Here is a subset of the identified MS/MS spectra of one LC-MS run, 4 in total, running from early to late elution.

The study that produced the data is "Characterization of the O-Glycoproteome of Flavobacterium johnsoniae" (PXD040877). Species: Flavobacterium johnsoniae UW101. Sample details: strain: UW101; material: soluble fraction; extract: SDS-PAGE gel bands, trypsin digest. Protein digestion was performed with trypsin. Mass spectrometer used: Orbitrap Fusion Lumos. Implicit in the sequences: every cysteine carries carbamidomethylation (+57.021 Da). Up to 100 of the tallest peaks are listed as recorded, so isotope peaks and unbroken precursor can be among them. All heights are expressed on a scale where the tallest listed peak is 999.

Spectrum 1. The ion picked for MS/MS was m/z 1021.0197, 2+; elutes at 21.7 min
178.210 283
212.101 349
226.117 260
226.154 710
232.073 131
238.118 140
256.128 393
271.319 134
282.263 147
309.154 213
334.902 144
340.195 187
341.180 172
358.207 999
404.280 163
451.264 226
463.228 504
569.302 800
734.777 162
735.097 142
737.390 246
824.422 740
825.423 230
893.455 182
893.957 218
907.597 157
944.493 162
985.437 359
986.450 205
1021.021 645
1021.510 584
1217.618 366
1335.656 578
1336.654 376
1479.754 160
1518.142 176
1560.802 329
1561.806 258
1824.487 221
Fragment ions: 358.207 y3, 569.302 y5, 824.422 y8, 1335.656 y14, 1560.802 y16, 893.455 y19^2, 256.128 b3, 1217.618 b14, 340.195 y3-H2O, 341.180 y3-NH3, 238.118 b3-H2O, 463.228 b6-H2O, 1021.021 precursor^2, 212.101 int. PN, 226.117 int. PGA, 226.154 int. PK, 309.154 int. PNP, 451.264 int. PGAPK, 825.423 y8 M+1, 893.957 y19^2 M+1, 1336.654 y14 M+1, 1561.806 y16 M+1
Rank 1: PGTPGAPKPATGNAPGTPNPNK (confidence 0.90)
Modifications: none
Monoisotopic mass: 2040.0389 Da
Observed mass: 2040.025 Da

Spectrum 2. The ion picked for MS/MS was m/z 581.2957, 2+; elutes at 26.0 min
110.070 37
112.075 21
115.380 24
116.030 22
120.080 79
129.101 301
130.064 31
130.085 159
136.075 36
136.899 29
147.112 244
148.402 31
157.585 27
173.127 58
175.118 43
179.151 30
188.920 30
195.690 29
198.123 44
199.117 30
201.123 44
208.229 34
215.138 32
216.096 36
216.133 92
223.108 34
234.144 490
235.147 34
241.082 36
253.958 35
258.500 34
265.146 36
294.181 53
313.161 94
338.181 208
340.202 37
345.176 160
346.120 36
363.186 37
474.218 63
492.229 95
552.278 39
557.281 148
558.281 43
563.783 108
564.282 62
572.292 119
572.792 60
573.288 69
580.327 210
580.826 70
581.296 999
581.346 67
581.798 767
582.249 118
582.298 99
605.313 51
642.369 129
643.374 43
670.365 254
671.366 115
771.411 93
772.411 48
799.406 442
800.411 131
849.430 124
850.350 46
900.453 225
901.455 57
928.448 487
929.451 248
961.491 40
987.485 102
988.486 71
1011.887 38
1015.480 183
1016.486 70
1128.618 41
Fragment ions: 147.112 y1, 234.144 y2, 363.186 y3, 492.229 y4, 605.313 y5, 849.430 y7, 199.117 b1, 313.161 b2, 557.281 b4, 670.365 b5, 799.406 b6, 928.448 b7, 1015.480 b8, 129.101 y1-H2O, 130.085 y1-NH3, 216.133 y2-H2O, 345.176 y3-H2O, 474.218 y4-H2O, 642.369 a5, 771.411 a6, 900.453 a7, 987.485 a8, 572.292 precursor-H2O^2, 581.296 precursor^2, 120.080 F immonium, 235.147 y2 M+1, 558.281 b4 M+1, 572.792 precursor-H2O^2 M+1, 581.798 precursor^2 M+1, 582.298 precursor^2 M+2, 643.374 a5 M+1, 671.366 b5 M+1, 772.411 a6 M+1, 800.411 b6 M+1, 901.455 a7 M+1, 929.451 b7 M+1, 988.486 a8 M+1, 1016.486 b8 M+1
Rank 1: (ac)-RNPFIEESK (confidence 0.90)
Modifications: acetylation on the N-terminus
Monoisotopic mass: 1160.5826 Da
Observed mass: 1160.577 Da

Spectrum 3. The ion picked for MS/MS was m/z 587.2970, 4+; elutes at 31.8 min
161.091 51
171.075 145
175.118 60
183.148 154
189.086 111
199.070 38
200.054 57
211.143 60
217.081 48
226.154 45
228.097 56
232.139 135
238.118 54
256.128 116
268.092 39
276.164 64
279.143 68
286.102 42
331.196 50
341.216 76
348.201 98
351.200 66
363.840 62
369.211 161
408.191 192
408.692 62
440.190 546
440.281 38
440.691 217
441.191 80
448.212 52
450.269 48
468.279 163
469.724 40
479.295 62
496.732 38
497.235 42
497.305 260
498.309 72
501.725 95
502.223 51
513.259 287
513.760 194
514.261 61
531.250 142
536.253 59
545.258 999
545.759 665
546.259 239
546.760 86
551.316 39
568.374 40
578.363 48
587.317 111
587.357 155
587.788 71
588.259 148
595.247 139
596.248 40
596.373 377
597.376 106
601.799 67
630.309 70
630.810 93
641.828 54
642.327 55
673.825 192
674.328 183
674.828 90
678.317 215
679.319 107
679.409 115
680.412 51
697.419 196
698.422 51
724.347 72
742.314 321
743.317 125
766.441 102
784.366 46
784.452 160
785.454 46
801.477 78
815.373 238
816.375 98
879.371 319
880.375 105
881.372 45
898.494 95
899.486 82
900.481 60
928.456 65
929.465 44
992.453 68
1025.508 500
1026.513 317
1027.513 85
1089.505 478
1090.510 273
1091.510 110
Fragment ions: 175.118 y1, 232.139 y2, 448.212 y4, 595.247 y5, 742.314 y6, 879.371 y7, 440.190 y7^2, 992.453 y8, 496.732 y8^2, 1089.505 y9, 545.258 y9^2, 363.840 y9^3, 601.799 y10^2, 630.309 y11^2, 673.825 y12^2, 724.347 y13^2, 226.154 b2, 497.305 b5, 596.373 b6, 697.419 b7, 784.452 b8, 899.486 b9, 531.250 y5-CH4SO, 678.317 y6-CH4SO, 815.373 y7-CH4SO, 408.191 y7-CH4SO^2, 928.456 y8-CH4SO, 1025.508 y9-CH4SO, 513.259 y9-CH4SO^2, 536.253 y9-H2O^2, 641.828 y12-CH4SO^2, 479.295 b5-H2O, 578.363 b6-H2O, 679.409 b7-H2O, 766.441 b8-H2O, 568.374 a6, 161.091 int. TS-CO, 171.075 int. TS-H2O, 183.148 int. IP-CO, 189.086 int. TS, 199.070 int. N(deam)T-H2O, 211.143 int. IP, 217.081 int. N(deam)T, 238.118 int. PGT-H2O, 256.128 int. PGT, 348.201 int. PIH, 369.211 int. PGTL, 468.279 int. PGTLV, 408.692 y7-CH4SO^2 M+1, 440.691 y7^2 M+1, 441.191 y7^2 M+2, 497.235 y8^2 M+1, 498.309 b5 M+1, 513.760 y9-CH4SO^2 M+1, 514.261 y9-CH4SO^2 M+2, 545.759 y9^2 M+1, 546.259 y9^2 M+2, 546.760 y9^2 M+3, 596.248 y5 M+1, 597.376 b6 M+1, 630.810 y11^2 M+1, 642.327 y12-CH4SO^2 M+1, 674.328 y12^2 M+1, 674.828 y12^2 M+2, 679.319 y6-CH4SO M+1, 680.412 b7-H2O M+1, 698.422 b7 M+1, 743.317 y6 M+1, 785.454 b8 M+1, 816.375 y7-CH4SO M+1, 880.375 y7 M+1, 881.372 y7 M+2, 929.465 y8-CH4SO M+1, 1026.513 y9-CH4SO M+1, 1027.513 y9-CH4SO M+2, 1090.510 y9 M+1, 1091.510 y9 M+2
Rank 1: KPGTLVTSN(deam)TSGIPIHFM(ox)SEGR (confidence 0.98)
Modifications: deamidation on N9 and oxidation on M18
Monoisotopic mass: 2345.1685 Da
Observed mass: 2345.159 Da

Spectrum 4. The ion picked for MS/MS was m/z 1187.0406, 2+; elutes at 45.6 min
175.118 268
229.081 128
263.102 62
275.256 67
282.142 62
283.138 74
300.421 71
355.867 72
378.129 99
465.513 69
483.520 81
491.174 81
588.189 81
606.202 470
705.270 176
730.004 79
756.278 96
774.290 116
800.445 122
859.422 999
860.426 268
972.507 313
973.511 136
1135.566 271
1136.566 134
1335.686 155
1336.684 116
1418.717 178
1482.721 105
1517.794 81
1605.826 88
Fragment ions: 175.118 y1, 859.422 y8, 972.507 y9, 1135.566 y10, 1335.686 y12, 1482.721 y13, 229.081 b2, 491.174 b4, 606.202 b5, 705.270 b6, 1418.717 y13-CH4SO, 1517.794 y14-CH4SO, 588.189 b5-H2O, 774.290 b7-H2O, 263.102 int. DF, 378.129 int. DFD, 860.426 y8 M+1, 973.511 y9 M+1, 1136.566 y10 M+1, 1336.684 y12 M+1
Rank 1: (ac)-ADFDDVSVM(ox)SLYLPSGTNIDR (confidence 0.90)
Modifications: acetylation on the N-terminus and oxidation on M9
Monoisotopic mass: 2372.0842 Da
Observed mass: 2372.067 Da